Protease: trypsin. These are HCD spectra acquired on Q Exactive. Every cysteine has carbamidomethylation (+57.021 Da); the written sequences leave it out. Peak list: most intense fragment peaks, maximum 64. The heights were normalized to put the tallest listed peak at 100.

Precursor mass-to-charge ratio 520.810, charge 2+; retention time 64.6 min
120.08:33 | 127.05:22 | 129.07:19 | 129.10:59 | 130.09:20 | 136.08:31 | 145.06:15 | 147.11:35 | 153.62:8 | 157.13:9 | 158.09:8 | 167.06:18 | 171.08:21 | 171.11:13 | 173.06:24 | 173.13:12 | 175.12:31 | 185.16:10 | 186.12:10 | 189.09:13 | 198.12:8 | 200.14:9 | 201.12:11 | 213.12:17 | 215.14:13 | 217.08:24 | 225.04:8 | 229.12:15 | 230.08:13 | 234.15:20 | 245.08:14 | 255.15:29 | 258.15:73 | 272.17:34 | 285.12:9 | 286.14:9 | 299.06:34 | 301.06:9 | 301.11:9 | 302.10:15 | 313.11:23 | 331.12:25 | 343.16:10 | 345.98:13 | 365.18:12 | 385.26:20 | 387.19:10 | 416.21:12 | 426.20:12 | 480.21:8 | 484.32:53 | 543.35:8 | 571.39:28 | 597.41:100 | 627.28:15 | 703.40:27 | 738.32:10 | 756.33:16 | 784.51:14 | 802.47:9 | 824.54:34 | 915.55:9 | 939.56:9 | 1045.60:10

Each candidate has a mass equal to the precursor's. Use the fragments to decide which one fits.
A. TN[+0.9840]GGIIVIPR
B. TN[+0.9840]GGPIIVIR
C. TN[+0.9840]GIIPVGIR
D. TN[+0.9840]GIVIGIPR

A = TN[+0.9840]GGIIVIPR. Matched b and y ions: 9 for A, 5 for B, 5 for C and 7 for D.

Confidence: 99%
Assignments: 158.09 y1-NH3 | 175.12 y1 | 189.09 a2 | 217.08 b2 | 230.08 int N[+0.9840]GG | 255.15 y2-NH3 | 272.17 y2 | 313.11 b4-H2O | 331.12 b4 | 343.16 int N[+0.9840]GGI | 385.26 y3 | 426.20 b5-H2O | 484.32 y4 | 597.41 y5 | 824.54 y8 | 939.56 y9